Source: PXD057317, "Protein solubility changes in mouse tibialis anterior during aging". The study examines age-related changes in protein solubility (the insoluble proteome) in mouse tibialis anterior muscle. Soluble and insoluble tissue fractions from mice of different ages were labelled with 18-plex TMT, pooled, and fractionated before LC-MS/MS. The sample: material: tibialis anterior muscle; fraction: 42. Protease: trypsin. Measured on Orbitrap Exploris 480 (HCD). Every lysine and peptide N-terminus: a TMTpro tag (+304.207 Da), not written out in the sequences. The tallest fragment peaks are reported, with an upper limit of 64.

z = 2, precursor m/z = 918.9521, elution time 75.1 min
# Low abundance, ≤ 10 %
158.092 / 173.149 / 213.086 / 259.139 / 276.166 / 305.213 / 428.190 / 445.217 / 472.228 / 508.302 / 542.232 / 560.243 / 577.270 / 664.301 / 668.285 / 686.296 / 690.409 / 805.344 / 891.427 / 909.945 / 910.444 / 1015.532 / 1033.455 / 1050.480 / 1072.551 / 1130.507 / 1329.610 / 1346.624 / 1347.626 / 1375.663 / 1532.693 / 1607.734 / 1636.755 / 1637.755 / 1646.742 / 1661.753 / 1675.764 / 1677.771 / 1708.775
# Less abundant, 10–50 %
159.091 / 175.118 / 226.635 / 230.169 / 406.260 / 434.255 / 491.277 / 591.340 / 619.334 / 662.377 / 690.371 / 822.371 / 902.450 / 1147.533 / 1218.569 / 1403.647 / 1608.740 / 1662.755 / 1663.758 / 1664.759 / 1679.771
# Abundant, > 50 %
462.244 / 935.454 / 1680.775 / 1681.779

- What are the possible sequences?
  #1 EGQAPDLGTSDWTR (99%)

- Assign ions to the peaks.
  462.244: y3, 935.454: y8, 690.371: b4, 619.334: b3, 1147.533: y10, 175.118: y1, 1403.647: y13, 902.450: b6, 434.255: b1, 1218.569: y11, 822.371: y7, 591.340: a3, 159.091: immonium W, 662.377: a4, 491.277: b2, 406.260: a1, 1375.663: b11, 305.213: whole tag, 577.270: y4, 910.444: precursor-17^2, 259.139: y2-17, 276.166: y2, 1130.507: y10-17, 1072.551: b8, 560.243: y4-17, 213.086: internal PD, 1033.455: y9-17, 1050.480: y9, 445.217: y3-17, 664.301: y5, 1015.532: b7, 909.945: precursor-18^2, 158.092: y1-17, 1347.626: y12+i, 805.344: y7-17, 1346.624: y12, 1329.610: y12-17

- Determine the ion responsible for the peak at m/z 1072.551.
  m/z 1072.551: b8, the first 8 residues (EGQAPDLG), charge 1+.

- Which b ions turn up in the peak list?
  b1, b2, b3, b4, b6, b7, b8 and b11.